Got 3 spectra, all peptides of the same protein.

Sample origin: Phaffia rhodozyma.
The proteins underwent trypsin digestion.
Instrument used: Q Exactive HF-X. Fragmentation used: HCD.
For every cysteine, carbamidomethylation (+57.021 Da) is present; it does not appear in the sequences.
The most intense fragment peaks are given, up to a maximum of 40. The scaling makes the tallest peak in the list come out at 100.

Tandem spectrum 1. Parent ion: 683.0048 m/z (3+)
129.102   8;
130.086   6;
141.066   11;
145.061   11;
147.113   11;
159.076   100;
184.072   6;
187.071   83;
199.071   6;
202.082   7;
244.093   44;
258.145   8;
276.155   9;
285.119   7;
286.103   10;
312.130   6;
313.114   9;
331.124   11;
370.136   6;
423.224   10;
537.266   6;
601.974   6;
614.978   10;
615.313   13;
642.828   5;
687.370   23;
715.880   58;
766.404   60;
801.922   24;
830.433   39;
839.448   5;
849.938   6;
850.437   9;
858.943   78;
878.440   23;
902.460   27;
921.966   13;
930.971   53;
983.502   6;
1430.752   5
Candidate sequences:
#1 DAGSGGATGPK(+114.04)RPPFNFEK [0.99]
Peak annotations: 129.102 = y1-H2O, 130.086 = y1-NH3, 145.061 = int GS, 147.113 = y1, 159.076 = a2, 184.072 = int GSG-H2O, 187.071 = b2, 202.082 = int GSG, 244.093 = b3, 258.145 = y2-H2O, 276.155 = y2, 313.114 = b4-H2O, 331.124 = b4, 370.136 = b5-H2O, 423.224 = y3, 537.266 = y4, 601.974 = y16 3+, 687.370 = y10 2+, 715.880 = y11 2+, 766.404 = y12 2+, 801.922 = y13 2+, 830.433 = y14 2+, 849.938 = y15-H2O 2+, 850.437 = y15-NH3 2+, 858.943 = y15 2+, 878.440 = y7, 902.460 = y16 2+, 921.966 = y17-H2O 2+, 930.971 = y17 2+, 1430.752 = y11

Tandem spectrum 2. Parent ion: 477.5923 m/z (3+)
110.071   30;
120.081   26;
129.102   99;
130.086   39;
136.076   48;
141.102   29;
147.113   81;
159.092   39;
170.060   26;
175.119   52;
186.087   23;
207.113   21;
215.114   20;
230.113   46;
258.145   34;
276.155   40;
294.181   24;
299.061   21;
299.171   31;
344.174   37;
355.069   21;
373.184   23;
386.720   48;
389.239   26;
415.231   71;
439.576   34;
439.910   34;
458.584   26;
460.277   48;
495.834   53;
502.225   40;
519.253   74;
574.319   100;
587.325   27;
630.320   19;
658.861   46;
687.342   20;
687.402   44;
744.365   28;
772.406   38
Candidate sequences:
#1 SREEK(+114.04)INALEK [0.99]
Peak annotations: 129.102 = y1-H2O, 130.086 = y1-NH3, 147.113 = y1, 258.145 = y2-H2O, 276.155 = y2, 299.171 = int INA, 373.184 = b3, 389.239 = y3, 460.277 = y4, 502.225 = b4, 574.319 = y5, 687.402 = y6, 744.365 = b5

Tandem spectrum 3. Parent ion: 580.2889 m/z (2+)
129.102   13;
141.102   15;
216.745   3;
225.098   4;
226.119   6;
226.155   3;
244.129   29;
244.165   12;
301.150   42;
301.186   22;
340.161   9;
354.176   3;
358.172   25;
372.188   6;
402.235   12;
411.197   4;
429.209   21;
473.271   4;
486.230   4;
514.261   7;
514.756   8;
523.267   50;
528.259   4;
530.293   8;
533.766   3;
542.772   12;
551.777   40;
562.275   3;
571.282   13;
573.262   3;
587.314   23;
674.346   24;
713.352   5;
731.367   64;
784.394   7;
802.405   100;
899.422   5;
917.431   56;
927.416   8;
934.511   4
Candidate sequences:
#1 K(+114.04)DAGSGGATGPK [0.99]
Peak annotations: 129.102 = y1-H2O, 226.155 = y2-H2O, 244.165 = y2, 301.186 = y3, 340.161 = b2-H2O, 358.172 = b2, 402.235 = y4, 411.197 = b3-H2O, 429.209 = b3, 473.271 = y5, 486.230 = b4, 530.293 = y6, 571.282 = p-H2O 2+, 573.262 = b5, 587.314 = y7, 674.346 = y8, 713.352 = y9-H2O, 731.367 = y9, 784.394 = y10-H2O, 802.405 = y10, 899.422 = y11-H2O, 917.431 = y11

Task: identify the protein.
Cytosolic sorting protein GGA2/TOM1 (A0A0F7SUZ4).

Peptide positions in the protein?
SREEKINALEK (258-268), KDAGSGGATGPK (280-291), DAGSGGATGPKRPPFNFEK (281-299).

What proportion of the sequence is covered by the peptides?
The protein has 586 residues and they cover 31 of them (5%).